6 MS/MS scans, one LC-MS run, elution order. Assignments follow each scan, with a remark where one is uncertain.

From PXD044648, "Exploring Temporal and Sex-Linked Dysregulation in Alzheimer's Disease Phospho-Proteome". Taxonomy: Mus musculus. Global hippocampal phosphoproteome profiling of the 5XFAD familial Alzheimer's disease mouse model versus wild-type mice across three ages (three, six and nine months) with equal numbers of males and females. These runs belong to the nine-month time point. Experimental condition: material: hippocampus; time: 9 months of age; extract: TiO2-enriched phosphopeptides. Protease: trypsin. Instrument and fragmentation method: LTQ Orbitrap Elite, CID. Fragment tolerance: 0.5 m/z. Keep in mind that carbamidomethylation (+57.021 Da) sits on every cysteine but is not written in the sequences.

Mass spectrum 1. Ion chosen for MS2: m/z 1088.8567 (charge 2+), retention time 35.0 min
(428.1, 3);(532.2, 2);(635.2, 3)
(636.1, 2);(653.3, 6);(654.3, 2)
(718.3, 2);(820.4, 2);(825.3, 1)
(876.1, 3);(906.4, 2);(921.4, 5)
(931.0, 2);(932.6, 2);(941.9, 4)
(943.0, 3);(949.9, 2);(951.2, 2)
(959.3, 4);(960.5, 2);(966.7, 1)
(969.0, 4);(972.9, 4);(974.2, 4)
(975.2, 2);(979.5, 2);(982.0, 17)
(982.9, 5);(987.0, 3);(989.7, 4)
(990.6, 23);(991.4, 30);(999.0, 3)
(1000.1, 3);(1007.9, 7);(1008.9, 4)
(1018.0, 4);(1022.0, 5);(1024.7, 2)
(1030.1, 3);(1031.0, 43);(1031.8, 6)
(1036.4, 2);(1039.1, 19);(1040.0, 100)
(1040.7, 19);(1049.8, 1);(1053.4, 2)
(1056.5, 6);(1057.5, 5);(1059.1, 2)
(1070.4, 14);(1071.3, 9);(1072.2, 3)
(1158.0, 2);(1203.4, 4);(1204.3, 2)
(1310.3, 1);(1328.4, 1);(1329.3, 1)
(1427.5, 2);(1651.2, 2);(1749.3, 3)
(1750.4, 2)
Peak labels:
428.1	y4
653.3	y6
820.4	y7
921.4	y8
1203.4	y10
951.2	y16^2+
635.2	b6
974.2	b9
1749.3	b15
931.0	y17-98^2+
876.1	b9-98
1158.0	b11-98
1040.0	precursor-98^2+
636.1	b6 isotope
654.3	y6 isotope
975.2	b9 isotope
1204.3	y10 isotope
1750.4	b15 isotope
Call: AM(ox)GDEDS(ph)GDS(ph)DTS(ph)PKPSPK
P(correct): 85%
Molecular formula: C76H124N21O45P3S; Calculated monoisotopic mass: 2175.6994 Da; Matched intensity: 34%; Protein: Disks large-associated protein 1 (Dlgap1, Q9D415)

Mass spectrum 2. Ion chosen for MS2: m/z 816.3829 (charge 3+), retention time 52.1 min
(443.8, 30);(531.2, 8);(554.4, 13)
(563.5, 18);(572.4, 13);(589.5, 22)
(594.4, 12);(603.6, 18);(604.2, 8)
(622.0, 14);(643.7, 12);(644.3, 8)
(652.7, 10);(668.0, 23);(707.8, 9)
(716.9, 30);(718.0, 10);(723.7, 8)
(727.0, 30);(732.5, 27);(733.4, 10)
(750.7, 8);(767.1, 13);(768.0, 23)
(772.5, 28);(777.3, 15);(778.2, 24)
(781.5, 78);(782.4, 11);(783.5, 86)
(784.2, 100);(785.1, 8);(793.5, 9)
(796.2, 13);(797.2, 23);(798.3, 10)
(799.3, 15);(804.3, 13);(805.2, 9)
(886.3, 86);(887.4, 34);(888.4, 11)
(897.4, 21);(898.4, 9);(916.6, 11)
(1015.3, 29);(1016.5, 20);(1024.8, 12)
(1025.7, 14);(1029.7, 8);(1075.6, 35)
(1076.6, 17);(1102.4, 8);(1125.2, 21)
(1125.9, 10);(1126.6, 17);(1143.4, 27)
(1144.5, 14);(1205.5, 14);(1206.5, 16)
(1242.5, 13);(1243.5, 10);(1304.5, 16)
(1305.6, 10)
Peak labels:
531.2	y5
886.3	y8
443.8	y8^2+
1015.3	y9
1143.4	y10
1242.5	y11
622.0	y11^2+
727.0	y13^2+
1024.8	y18^2+
1075.6	y19^2+
1125.2	y20^2+
1205.5	b11
1304.5	b12
652.7	b12^2+
716.9	b13^2+
781.5	b14^2+
897.4	b9-98
554.4	b11-98^2+
594.4	b11-18^2+
668.0	b13-98^2+
732.5	b14-98^2+
603.6	b11^2+ or b12-98^2+
784.2	precursor-98^3+
887.4	y8 isotope
898.4	b9-98 isotope
1016.5	y9 isotope
1144.5	y10 isotope
1243.5	y11 isotope
1305.6	b12 isotope
Call: TPVTSERGS(ph)PIVQEPEEASEPK
P(correct): 85%
Other candidates: TPVTS(ph)ERGSPIVQEPEEASEPK (5%)
The peaks do not settle the modification site.
Molecular formula: C100H164N27O42P; Calculated monoisotopic mass: 2446.1265 Da; Matched intensity: 59%; Protein: Ankyrin-2 (Ank2, Q8C8R3)

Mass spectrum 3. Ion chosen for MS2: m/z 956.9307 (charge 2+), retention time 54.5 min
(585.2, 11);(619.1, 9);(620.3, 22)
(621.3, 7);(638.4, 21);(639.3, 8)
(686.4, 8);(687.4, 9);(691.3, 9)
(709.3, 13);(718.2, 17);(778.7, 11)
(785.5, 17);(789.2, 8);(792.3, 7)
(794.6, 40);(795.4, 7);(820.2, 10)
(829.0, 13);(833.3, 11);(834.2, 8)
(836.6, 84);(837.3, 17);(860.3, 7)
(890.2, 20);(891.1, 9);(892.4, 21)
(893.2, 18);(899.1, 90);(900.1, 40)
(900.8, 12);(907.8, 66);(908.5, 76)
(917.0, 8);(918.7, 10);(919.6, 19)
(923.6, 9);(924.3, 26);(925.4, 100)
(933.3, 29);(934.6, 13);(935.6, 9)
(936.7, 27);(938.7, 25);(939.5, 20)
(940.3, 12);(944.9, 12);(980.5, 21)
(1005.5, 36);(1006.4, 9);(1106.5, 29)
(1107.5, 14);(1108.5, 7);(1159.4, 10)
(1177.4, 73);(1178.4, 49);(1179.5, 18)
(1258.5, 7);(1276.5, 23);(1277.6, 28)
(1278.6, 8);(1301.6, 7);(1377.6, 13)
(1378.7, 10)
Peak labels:
833.3	y8
1005.5	y10
1106.5	y11
1177.4	y12
1276.5	y13
1258.5	y13-18
619.1	b6-18
638.4	b7-98
709.3	b8-98
1377.6	b14-17
718.2	y7 or b7-18
907.8	precursor-98^2+
639.3	b7-98 isotope
1006.4	y10 isotope
1107.5	y11 isotope
1178.4	y12 isotope
1378.7	b14-17 isotope
Call: TGSPLT(ph)VATGN(deam)DQAATEAK
P(correct): 45%

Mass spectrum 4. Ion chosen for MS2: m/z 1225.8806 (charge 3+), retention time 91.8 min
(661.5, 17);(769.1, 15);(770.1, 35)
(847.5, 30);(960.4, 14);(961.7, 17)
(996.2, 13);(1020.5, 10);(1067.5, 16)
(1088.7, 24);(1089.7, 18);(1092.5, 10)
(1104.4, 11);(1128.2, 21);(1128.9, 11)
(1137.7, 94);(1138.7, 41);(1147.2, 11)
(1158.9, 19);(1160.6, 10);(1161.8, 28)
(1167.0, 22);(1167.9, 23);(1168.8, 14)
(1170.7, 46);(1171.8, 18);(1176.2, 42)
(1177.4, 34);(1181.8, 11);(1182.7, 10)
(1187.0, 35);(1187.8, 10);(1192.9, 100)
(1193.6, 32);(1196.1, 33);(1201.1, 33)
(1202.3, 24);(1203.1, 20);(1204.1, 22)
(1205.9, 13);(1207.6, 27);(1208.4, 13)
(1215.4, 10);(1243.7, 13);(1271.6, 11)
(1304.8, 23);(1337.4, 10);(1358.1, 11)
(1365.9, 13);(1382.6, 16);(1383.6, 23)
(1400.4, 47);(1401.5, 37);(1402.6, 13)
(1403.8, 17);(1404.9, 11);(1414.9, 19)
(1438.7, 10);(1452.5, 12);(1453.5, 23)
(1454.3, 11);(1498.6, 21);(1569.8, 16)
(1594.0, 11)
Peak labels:
661.5	y7
847.5	y9
960.4	y10
1170.7	y12
1382.6	y14
769.1	y16^2+
1137.7	y23^2+
1452.5	y29^2+
770.1	b7
996.2	b9
1067.5	b10
1271.6	b12
1400.4	b13
1020.5	b20-98^2+
1088.7	y23-98^2+ or y22^2+
1192.9	precursor-98^3+
1171.8	y12 isotope
1401.5	b13 isotope
Call: EAHESSEPEAFGEPASEGES(ph)PGPDPLLSVSLGGLSK selected as M+2
P(correct): 65%
Other candidates: EAHESSEPEAFGEPAS(ph)EGESPGPDPLLSVSLGGLSK selected as M+2 (25%)
The peaks do not settle the modification site.
Protein: Serine/threonine-protein kinase LMTK1 (Aatk, Q80YE4)

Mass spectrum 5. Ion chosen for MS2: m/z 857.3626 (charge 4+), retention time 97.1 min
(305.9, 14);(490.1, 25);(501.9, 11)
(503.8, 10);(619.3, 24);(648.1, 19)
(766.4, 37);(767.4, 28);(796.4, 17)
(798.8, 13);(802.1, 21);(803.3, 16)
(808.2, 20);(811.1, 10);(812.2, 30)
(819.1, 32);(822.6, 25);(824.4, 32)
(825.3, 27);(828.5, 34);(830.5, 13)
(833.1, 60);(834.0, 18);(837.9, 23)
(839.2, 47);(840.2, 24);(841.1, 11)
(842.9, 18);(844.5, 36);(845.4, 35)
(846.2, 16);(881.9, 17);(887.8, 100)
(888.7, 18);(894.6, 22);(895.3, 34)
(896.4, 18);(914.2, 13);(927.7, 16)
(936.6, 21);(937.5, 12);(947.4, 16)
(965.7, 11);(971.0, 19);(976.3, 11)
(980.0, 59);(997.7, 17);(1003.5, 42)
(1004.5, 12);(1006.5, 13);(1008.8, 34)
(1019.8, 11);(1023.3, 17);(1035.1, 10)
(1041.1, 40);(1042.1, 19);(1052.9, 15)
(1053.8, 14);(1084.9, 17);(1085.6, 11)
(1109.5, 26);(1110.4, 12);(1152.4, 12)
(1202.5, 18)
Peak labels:
305.9	y2
619.3	y5
766.4	y6
895.3	y7
1023.3	y8
1152.4	y9
894.6	y24^3+
914.2	b8
1052.9	b19^2+
1109.5	b20^2+
1202.5	b22^2+
844.5	b23^3+
887.8	b24^3+
1003.5	b27^3+
1041.1	b28^3+
501.9	b10-98^2+
490.1	y4 or b4-18
1006.5	y8-17 or y27^3+
833.1	precursor-98^4+
896.4	y7 isotope
Call: SRS(ph)PGT(ph)PAGEGSGS(ph)PPKWQIGEQEFEALMR
P(correct): 40%
Other candidates: S(ph)RS(ph)PGTPAGEGSGS(ph)PPKWQIGEQEFEALMR (20%); S(ph)RSPGT(ph)PAGEGSGS(ph)PPKWQIGEQEFEALMR (10%); SRS(ph)PGT(ph)PAGEGS(ph)GSPPKWQIGEQEFEALMR (10%)
The peaks do not settle the modification site.

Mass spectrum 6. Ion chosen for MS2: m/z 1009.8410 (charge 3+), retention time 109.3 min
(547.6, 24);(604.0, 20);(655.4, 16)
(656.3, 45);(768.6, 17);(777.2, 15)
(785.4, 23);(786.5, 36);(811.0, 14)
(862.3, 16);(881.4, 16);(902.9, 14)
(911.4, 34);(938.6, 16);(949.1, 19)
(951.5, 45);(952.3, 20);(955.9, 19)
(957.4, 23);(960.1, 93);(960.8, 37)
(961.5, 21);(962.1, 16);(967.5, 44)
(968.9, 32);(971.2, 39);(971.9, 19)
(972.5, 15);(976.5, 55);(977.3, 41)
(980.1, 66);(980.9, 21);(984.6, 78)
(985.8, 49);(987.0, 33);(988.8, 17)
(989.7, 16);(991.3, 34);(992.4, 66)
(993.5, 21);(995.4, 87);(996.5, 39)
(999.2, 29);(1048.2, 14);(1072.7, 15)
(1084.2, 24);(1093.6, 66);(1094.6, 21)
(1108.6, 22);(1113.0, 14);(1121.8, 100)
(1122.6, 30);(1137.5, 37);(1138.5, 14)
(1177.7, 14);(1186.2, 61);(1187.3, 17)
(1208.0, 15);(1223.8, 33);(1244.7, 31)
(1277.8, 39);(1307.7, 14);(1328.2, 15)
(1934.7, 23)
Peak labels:
656.3	y6
1093.6	y10
547.6	y10^2+
604.0	y11^2+
960.1	y17^2+
1121.8	y20^2+
1307.7	y24^2+
785.4	b9
995.4	b11
1108.6	b12
911.4	b18^2+
1186.2	b23^2+
862.3	b18-98^2+
1137.5	b23-98^2+
1072.7	b21^2+ or y20-98^2+
976.5	precursor-98^3+
1094.6	y10 isotope
Call: GGQAVDSGIPLLSVS(ph)DPFIPLQVPDAPEK selected as M+1
P(correct): 45%
Other candidates: GGQAVDSGIPLLS(ph)VSDPFIPLQVPDAPEK selected as M+1 (40%)
The peaks do not settle the modification site.
Protein: AP2-associated protein kinase 1 (Aak1, Q3UHJ0)